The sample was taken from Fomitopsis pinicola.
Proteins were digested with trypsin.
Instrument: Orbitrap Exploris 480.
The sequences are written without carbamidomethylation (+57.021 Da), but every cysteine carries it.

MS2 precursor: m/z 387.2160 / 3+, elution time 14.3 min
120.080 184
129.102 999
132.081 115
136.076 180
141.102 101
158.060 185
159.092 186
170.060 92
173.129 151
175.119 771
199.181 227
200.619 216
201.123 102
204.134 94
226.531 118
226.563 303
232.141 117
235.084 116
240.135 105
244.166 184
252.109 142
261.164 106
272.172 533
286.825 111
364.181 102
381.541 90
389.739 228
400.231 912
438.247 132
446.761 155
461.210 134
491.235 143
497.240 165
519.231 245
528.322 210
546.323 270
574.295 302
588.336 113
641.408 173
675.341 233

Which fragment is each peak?
175.119 (y1 +R); 400.231 (y3 +PQ); 200.619 (y3 2+); 528.322 (y4 +K); 641.408 (y5 +L); 389.739 (y6 2+ +H); 446.761 (y7 2+ +N); 519.231 (b5); 438.247 (y7-NH3 2+); 240.135 (a3); 491.235 (a5); 381.541 (precursor-NH3 3+); 201.123 (y3 2+ isotope)

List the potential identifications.
1. [-17.0265]-QGVNHLKPQR, confident, 99%

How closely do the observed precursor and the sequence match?
The theoretical m/z is 387.2159, which gives an error of +0.3 ppm.